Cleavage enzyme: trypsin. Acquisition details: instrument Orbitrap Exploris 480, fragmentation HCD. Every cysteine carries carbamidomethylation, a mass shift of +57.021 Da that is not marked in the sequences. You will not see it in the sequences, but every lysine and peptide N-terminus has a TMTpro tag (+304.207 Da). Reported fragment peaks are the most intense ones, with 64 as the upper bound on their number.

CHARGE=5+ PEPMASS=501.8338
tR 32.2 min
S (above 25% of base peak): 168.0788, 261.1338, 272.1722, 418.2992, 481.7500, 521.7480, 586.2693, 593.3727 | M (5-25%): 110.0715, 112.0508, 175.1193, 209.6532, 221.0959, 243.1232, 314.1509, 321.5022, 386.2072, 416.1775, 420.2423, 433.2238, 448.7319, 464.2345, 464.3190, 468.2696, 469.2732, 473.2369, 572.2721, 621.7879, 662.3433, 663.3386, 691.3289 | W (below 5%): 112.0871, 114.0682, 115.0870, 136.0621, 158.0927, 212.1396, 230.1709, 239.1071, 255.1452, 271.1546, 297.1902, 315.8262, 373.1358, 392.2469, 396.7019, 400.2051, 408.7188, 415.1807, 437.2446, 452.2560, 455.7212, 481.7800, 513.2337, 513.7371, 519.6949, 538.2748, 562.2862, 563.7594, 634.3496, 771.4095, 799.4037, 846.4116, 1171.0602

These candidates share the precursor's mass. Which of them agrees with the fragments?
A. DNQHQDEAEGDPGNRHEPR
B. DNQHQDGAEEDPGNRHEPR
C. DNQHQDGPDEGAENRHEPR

A, namely DNQHQDEAEGDPGNRHEPR.

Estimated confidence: very high, 99%
Labelled peaks: 110.0715 -> immonium H; 112.0871 -> immonium R-NH3; 158.0927 -> y(1)-NH3; 175.1193 -> y(1); 255.1452 -> y(2)-NH3; 272.1722 -> y(2); 321.5022 -> y(8)^3+; 373.1358 -> internal QDE; 392.2469 -> a(1); 400.2051 -> b(4)^2+; 420.2423 -> b(1); 433.2238 -> y(7)^2+; 455.7212 -> b(5)-NH3^2+; 464.2345 -> b(5)^2+; 473.2369 -> y(8)-NH3^2+; 481.7500 -> y(8)^2+; 513.2337 -> b(6)-NH3^2+; 521.7480 -> b(6)^2+; 538.2748 -> y(4); 562.2862 -> internal PGNRH; 586.2693 -> b(7)^2+; 621.7879 -> b(8)^2+; 634.3496 -> a(3); 662.3433 -> b(3); 691.3289 -> internal PGNRHE; 771.4095 -> a(4); 799.4037 -> b(4)